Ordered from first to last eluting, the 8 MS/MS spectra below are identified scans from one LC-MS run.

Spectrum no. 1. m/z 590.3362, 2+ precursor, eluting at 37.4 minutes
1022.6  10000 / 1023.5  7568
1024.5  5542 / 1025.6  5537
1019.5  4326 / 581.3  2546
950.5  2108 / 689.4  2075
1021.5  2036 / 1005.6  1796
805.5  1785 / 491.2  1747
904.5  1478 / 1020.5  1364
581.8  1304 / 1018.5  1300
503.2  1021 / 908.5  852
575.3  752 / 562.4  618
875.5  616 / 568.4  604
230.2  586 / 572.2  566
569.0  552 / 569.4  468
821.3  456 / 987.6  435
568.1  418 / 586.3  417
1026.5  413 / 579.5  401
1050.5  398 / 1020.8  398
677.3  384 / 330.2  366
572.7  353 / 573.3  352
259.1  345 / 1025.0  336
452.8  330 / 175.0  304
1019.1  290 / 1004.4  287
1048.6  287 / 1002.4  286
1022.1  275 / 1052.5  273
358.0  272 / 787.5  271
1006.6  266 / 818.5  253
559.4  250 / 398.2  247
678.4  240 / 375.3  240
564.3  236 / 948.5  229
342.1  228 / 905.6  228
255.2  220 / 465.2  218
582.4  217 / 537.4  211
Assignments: 581.3 [prec-H2O++]; 689.4 [y6]; 1005.6 [b7]; 805.5 [b5]; 491.2 [b2]; 904.5 [b6]; 503.2 [y4]; 562.4 [a3]; 987.6 [b7-H2O]; 677.3 [b4]; 259.1 [y2-NH3]; 175.0 [y1]; 787.5 [b5-H2O]; 1006.6 [b7 isotope]; 818.5 [y7]; 375.3 [y3]; 905.6 [b6 isotope]
Proposed peptides:
* [TMTpro]-GEVSQVTR	0.99
Monoisotopic mass: 1178.6580 Da | Protein match: Chaperone protein DnaJ (dnaJ, A0ABY3WR11) | Residues: 169-176

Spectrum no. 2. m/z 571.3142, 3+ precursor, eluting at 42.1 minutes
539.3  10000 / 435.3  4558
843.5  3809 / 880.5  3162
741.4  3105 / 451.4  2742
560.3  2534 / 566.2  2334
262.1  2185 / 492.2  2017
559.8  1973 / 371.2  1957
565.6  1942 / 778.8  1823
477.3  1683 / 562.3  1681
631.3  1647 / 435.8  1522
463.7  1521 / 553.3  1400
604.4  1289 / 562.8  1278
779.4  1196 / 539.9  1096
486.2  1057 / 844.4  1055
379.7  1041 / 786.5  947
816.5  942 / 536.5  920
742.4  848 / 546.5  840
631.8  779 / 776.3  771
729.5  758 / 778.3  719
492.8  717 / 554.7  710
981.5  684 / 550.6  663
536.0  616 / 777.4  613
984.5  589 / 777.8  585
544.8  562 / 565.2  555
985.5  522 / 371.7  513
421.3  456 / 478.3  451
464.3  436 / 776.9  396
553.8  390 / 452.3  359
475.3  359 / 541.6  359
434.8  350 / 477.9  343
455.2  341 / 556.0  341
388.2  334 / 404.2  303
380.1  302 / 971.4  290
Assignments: 435.3 [b5++]; 843.5 [y5]; 741.4 [b4]; 451.4 [y1]; 492.2 [b7++]; 371.2 [b4++]; 477.3 [y6-H2O++]; 631.3 [b9++]; 463.7 [b6++]; 604.4 [b3]; 486.2 [y6++]; 844.4 [y5 isotope]; 786.5 [y4]; 742.4 [b4 isotope]; 729.5 [y3]; 452.3 [y1 isotope]; 475.3 [b2]; 404.2 [b1]; 971.4 [y6]
Proposed peptides:
* [TMTpro]-VAEHQGGYDK[TMTpro]	0.99
Monoisotopic mass: 1710.9186 Da | Protein match: Beta-galactosidase (KY5_7374, A0A291QLF4) | Residues: 421-430

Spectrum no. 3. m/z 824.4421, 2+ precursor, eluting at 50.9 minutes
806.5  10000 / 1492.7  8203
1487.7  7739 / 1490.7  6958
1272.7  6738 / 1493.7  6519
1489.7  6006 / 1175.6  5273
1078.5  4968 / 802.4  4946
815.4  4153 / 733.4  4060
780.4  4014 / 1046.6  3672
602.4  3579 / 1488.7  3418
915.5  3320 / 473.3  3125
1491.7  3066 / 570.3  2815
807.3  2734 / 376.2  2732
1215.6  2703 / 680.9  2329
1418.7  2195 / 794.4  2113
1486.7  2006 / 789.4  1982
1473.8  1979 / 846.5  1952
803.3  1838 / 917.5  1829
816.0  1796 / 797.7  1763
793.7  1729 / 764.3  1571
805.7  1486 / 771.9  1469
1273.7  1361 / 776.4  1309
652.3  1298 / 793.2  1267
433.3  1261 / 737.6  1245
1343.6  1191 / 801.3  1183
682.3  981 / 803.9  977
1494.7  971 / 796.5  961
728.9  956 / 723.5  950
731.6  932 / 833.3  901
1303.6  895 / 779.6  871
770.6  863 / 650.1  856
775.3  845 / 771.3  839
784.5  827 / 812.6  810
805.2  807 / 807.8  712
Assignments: 1272.7 [y11]; 1175.6 [b8]; 1078.5 [y9]; 802.4 [y7]; 815.4 [prec-H2O++]; 733.4 [b4]; 1046.6 [b7]; 602.4 [y5]; 915.5 [y8]; 473.3 [y4]; 570.3 [b3]; 376.2 [b1]; 1215.6 [y10]; 680.9 [b10++]; 1473.8 [b11]; 846.5 [b5]; 803.3 [y7 isotope]; 917.5 [b6]; 1273.7 [y11 isotope]; 652.3 [b9++]; 433.3 [b2]; 737.6 [b11++]; 1343.6 [b10-NH3]; 1303.6 [b9]
Proposed peptides:
* [TMTpro]-AGHYLAEEQGIR	0.99
Monoisotopic mass: 1646.8701 Da | Protein match: SAM-dependent methyltransferase (KY5_6599, A0A291QJC2) | Residues: 64-75

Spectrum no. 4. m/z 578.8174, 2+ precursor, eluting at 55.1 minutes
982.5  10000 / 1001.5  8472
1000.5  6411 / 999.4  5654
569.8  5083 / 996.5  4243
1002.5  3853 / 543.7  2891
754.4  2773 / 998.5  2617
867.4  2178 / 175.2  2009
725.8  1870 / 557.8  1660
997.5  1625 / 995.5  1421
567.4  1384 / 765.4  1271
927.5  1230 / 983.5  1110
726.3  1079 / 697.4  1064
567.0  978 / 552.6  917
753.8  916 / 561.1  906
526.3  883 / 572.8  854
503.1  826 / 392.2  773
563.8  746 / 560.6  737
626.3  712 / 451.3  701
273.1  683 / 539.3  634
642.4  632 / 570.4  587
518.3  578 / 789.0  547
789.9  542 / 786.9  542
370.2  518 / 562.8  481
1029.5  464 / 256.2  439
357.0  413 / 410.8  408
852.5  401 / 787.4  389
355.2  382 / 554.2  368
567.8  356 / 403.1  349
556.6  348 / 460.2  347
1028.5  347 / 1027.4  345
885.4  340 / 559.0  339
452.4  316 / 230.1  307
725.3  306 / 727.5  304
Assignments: 982.5 [b7]; 569.8 [prec-H2O++]; 754.4 [b5]; 867.4 [b6]; 175.2 [y1]; 765.4 [y7]; 983.5 [b7 isotope]; 697.4 [b4]; 392.2 [b1]; 626.3 [b3]; 273.1 [y2-NH3]; 539.3 [b2]; 403.1 [y3]; 460.2 [y4]
Proposed peptides:
* [TMTpro]-SFSAGLDR	0.99
Monoisotopic mass: 1155.6209 Da

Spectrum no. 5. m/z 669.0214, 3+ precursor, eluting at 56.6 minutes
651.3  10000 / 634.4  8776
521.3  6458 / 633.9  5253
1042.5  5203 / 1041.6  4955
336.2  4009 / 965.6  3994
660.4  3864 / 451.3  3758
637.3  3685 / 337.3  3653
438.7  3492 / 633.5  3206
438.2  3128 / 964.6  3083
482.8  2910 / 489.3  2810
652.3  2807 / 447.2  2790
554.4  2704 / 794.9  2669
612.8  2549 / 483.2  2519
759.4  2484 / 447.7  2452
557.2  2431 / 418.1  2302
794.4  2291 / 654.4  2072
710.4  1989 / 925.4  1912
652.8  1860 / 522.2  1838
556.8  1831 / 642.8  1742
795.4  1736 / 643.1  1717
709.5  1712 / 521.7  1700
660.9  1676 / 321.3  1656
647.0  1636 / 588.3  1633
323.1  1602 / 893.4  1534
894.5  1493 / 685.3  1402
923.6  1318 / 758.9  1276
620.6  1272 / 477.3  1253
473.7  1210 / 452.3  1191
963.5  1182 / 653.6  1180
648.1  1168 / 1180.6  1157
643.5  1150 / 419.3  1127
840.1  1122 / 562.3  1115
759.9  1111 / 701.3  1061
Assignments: 521.3 [y11++]; 1041.6 [y11]; 964.6 [b7]; 489.3 [y5]; 557.2 [y12++]; 418.1 [y4]; 794.4 [b5]; 652.8 [b11++]; 709.5 [b12++]; 588.3 [y6]; 893.4 [b6]; 685.3 [y15++]; 758.9 [b13++]; 701.3 [y7]
Proposed peptides:
* [TMTpro]-TETGTVAPGDALVADGAR	0.90
Monoisotopic mass: 2004.0448 Da | Protein match: Peptidoglycan binding domain 1 (KY5_7458, A0A291QLT2) | Residues: 295-312

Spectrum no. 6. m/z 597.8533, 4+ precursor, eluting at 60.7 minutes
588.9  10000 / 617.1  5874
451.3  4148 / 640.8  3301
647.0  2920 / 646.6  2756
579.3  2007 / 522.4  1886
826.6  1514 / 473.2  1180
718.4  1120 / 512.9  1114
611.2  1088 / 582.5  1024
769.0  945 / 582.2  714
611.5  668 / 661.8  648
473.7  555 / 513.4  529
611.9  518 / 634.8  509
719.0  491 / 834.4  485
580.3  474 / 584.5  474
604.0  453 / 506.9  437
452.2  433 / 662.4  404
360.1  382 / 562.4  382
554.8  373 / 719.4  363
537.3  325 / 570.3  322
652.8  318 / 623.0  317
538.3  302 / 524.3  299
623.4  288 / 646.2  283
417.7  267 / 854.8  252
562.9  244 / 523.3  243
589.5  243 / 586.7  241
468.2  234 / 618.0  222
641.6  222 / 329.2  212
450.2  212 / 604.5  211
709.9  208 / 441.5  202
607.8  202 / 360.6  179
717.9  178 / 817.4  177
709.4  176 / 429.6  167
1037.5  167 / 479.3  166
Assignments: 451.3 [y1]; 640.8 [y10++]; 579.3 [y3]; 522.4 [y2]; 826.6 [y14++ or b10++]; 718.4 [b8++]; 611.2 [b6++]; 769.0 [b9++]; 580.3 [y3 isotope]; 584.5 [y9++]; 452.2 [y1 isotope]; 523.3 [y2 isotope]; 1037.5 [b4]
Proposed peptides:
* [TMTpro]-K[TMTpro]NADAITLTDGTGAK[TMTpro]	0.99
Monoisotopic mass: 2387.3842 Da | Protein match: Ferric hydroxamate ABC transporter, periplasmic substrate binding protein FhuD (KY5_0692c, A0A291Q1U5) | Residues: 34-48

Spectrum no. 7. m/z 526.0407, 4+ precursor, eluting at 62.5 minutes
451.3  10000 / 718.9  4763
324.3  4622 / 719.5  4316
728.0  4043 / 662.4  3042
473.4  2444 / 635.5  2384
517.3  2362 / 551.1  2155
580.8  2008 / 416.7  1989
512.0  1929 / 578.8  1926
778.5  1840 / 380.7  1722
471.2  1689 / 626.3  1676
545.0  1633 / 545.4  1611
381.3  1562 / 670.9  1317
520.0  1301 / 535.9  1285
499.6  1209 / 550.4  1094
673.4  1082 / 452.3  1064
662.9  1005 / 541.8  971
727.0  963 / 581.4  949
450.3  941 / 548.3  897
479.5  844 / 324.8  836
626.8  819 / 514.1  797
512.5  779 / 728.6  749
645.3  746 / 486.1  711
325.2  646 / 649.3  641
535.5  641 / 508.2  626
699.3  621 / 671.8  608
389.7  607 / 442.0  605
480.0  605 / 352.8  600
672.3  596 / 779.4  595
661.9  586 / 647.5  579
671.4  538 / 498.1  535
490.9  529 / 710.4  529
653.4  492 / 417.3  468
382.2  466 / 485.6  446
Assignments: 451.3 [y1]; 718.9 [b12-H2O++]; 324.3 [y3++]; 728.0 [b12++]; 662.4 [y10++]; 473.4 [y7++]; 635.5 [b9++]; 580.8 [y9++]; 578.8 [b8++]; 778.5 [b5]; 670.9 [b10++]; 550.4 [y2]; 452.3 [y1 isotope]; 727.0 [y11++]; 548.3 [b3]; 649.3 [b4]; 779.4 [b5 isotope]; 647.5 [y3]
Proposed peptides:
* [TMTpro]-GDATEYNTIAGGPVK[TMTpro]	0.99
Monoisotopic mass: 2100.1348 Da | Protein match: Peptidase S8/S53 domain-containing protein (KY5_5080, A0A291QEW0) | Residues: 780-794

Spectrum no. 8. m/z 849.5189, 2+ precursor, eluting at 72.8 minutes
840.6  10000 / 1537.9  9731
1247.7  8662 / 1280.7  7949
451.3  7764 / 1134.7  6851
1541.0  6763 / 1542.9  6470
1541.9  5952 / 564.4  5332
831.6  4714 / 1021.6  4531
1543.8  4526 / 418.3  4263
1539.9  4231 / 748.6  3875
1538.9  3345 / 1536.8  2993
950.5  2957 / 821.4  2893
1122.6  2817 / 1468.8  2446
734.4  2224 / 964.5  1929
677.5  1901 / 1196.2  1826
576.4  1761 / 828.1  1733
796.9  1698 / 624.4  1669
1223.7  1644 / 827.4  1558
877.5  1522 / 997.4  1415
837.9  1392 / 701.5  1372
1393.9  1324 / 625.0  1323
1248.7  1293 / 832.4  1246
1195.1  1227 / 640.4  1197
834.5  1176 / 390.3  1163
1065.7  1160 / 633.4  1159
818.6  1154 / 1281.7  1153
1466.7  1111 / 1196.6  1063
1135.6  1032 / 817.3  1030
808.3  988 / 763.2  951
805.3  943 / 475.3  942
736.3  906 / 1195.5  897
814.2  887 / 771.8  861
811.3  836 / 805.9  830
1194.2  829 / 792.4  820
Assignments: 840.6 [prec-H2O++]; 1247.7 [b10]; 1280.7 [y10]; 451.3 [y1]; 1134.7 [b9]; 564.4 [y2]; 1021.6 [b8]; 418.3 [b1]; 748.6 [y4]; 950.5 [b7]; 821.4 [b6]; 1122.6 [y8]; 734.4 [b5]; 964.5 [y6]; 677.5 [y3]; 576.4 [b3]; 1223.7 [y9]; 877.5 [y5]; 1248.7 [b10 isotope]; 390.3 [a1]; 1065.7 [y7]; 633.4 [b4]; 1281.7 [y10 isotope]; 1135.6 [b9 isotope]; 475.3 [b2]
Proposed peptides:
* [TMTpro]-LGTGTSEALLK[TMTpro]	0.99
Monoisotopic mass: 1697.0220 Da | Protein match: Putative sporulation protein K (KY5_0841, A0A291Q2A6) | Residues: 736-746

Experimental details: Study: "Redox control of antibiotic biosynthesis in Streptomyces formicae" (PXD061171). Source organism: Streptomyces formicae. Experimental condition: material: whole-cell biomass; medium: SFM agar; time: 5 days growth. Digestion enzyme: trypsin. Which instrument and fragmentation? Orbitrap Eclipse and CID. Fragments were measured at unit resolution, so match them within 0.5 m/z.